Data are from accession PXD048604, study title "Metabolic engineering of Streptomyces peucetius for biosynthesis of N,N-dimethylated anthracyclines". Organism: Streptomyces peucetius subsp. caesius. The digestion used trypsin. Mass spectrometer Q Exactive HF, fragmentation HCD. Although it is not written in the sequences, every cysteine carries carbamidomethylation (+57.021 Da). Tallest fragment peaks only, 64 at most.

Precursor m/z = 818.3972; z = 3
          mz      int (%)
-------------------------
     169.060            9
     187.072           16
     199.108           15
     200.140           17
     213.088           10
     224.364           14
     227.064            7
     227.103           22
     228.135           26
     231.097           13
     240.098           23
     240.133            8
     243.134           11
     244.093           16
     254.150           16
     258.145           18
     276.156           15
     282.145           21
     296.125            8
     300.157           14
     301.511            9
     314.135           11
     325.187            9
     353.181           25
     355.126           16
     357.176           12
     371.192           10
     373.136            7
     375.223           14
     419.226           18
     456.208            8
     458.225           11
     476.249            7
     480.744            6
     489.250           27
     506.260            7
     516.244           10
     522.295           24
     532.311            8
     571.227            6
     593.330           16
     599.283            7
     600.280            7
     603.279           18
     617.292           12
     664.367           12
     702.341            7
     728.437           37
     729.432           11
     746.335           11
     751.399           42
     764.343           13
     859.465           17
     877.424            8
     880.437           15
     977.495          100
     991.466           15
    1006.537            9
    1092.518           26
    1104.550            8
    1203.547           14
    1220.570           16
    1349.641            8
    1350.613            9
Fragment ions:
* 276.156 = y2 +EK
* 375.223 = y3 +V
* 522.295 = y4 +F
* 593.330 = y5 +A
* 664.367 = y6 +A
* 751.399 = y7 +S
* 880.437 = y8 +E
* 977.495 = y9 +P
* 489.250 = y9++
* 1092.518 = y10 +D
* 1220.570 = y11 +Q
* 1349.641 = y12 +E
* 187.072 = b2 +EG
* 300.157 = b3 +I
* 371.192 = b4 +A
* 764.343 = b7 +YTE
* 877.424 = b8 +I
* 991.466 = b9 +N
* 1104.550 = b10 +I
* 258.145 = y2-H2O
* 480.744 = y9-NH3++
* 1203.547 = y11-NH3
* 169.060 = b2-H2O
* 282.145 = b3-H2O
* 353.181 = b4-H2O
* 516.244 = b5-H2O
* 617.292 = b6-H2O
* 746.335 = b7-H2O
* 199.108 = internal PE-CO
* 200.140 = internal IN-CO
* 213.088 = internal DP
* 227.103 = internal PE
* 228.135 = internal IN
* 231.097 = internal TE
* 243.134 = internal EI
* 244.093 = internal QD
* 296.125 = internal PES-H2O
* 314.135 = internal PES
* 355.126 = internal EQD-H2O
* 357.176 = internal EIN
* 373.136 = internal EQD
* 456.208 = internal PESAA
* 458.225 = internal TEIN
* 603.279 = internal PESAAF
Possible peptides: {"EGIAYTEINIEQDPESAAFVEK": "confident"}
Formula: C108H165N25O40 | Calculated mass: 2452.1646 Da | Bonds covered: 17 of 21 | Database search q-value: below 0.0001 | Protein's organism: Streptomyces peucetius